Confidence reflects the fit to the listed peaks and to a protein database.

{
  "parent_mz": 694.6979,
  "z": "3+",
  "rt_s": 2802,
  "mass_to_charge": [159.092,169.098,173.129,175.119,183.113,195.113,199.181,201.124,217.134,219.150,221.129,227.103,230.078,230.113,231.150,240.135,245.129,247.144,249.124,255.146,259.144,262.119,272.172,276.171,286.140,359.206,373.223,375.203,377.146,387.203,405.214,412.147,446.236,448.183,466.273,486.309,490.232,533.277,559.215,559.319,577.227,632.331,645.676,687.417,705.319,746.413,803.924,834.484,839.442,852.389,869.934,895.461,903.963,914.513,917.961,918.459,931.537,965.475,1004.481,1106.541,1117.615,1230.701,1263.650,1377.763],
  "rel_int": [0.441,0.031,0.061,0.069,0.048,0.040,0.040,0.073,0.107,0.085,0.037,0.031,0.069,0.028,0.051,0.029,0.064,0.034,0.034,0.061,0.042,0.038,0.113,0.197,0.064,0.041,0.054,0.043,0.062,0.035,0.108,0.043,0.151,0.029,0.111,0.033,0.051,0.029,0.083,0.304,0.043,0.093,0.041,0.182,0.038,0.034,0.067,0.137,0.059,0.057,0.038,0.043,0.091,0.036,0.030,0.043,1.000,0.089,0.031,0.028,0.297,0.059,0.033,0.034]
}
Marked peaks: 175.119 y1+; 272.172 y2+; 359.206 y3+; 446.236 y4+; 559.319 y5+; 687.417 y6+; 834.484 y7+; 931.537 y8+; 466.273 y8++; 1117.615 y9+; 1230.701 y10+; 1377.763 y11+; 746.413 y12++; 803.924 y13++; 839.442 y14++; 903.963 y15++; 645.676 y16+++; 276.171 b2+; 405.214 b3+; 705.319 b6+; 852.389 b7+; 965.475 b8+; 255.146 y2-NH3+; 914.513 y8-NH3+; 259.144 b2-NH3+; 387.203 b3-H2O+; 230.113 b4-NH3++; 173.129 int LS-CO; 183.113 int LS-H2O; 201.124 int LS; 217.134 int PF-CO; 230.078 int N(deam)N; 245.129 int PF; 262.119 int NF; 373.223 int PFK; 375.203 int NFL; 377.146 int N(deam)NF; 448.183 int AN(deam)NF; 486.309 int PFKL; 490.232 int N(deam)NFL; 159.092 W immonium
Best match: FKEAN(deam)NFLWPFKLSSPR - high; else FKEANN(deam)FLWPFKLSSPR - very low
The fragments leave the site open.
Mods: deamidation on N5 | Calculated mass: 2081.0734 Da | Mass error: -0.8 ppm | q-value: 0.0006 | Protein match: Large ribosomal subunit protein uL30 (RPL7, P18124) | Order not shown by the fragments: none

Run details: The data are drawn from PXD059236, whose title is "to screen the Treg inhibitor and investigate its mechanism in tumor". Sampled organism(s): Homo sapiens. Conditions of this sample: strain: HEK293T expressing RUNX1-Clu-Myc; genotype: overexpression of RUNX1-Clu-Myc; treatment: MG132 then Lanatoside C; dose: MG132 5 µM; time: MG132 1 h, then Lanatoside C 6 h. The digest was prepared with trypsin. Tandem mass spectra were obtained on Orbitrap Fusion Lumos by means of HCD fragmentation.